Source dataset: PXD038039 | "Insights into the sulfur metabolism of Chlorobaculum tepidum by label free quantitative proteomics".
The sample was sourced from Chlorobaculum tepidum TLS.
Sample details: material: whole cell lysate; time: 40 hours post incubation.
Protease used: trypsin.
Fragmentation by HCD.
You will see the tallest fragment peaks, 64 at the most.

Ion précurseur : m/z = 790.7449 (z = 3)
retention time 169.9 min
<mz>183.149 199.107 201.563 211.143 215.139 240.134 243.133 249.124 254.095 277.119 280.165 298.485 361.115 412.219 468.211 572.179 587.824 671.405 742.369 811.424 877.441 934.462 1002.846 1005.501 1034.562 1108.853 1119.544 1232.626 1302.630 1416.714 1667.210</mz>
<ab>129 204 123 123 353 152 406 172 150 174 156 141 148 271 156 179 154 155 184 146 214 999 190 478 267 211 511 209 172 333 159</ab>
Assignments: 877.441 y7; 934.462 y8 +G; 1005.501 y9 +A; 1119.544 y10 +N; 1232.626 y11 +L; 1416.714 y13 +PS; 243.133 b2 +EL; 742.369 b7; 1302.630 y12-NH3; 215.139 a2; 183.149 internal LP-CO; 211.143 internal LP; 249.124 internal FE-CO; 277.119 internal FE; 412.219 internal PSLN
Proposed peptide: ELLEADAVLPSLNAGSPELFER
Assignment confidence: fairly high
Modifications: none; Theoretical neutral mass: 2369.2115 Da; Precursor error: +0.6 ppm; Explained intensity: 64%; Cleavages seen: 8 of 21; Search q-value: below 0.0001; Protein's organism: Chlorobaculum tepidum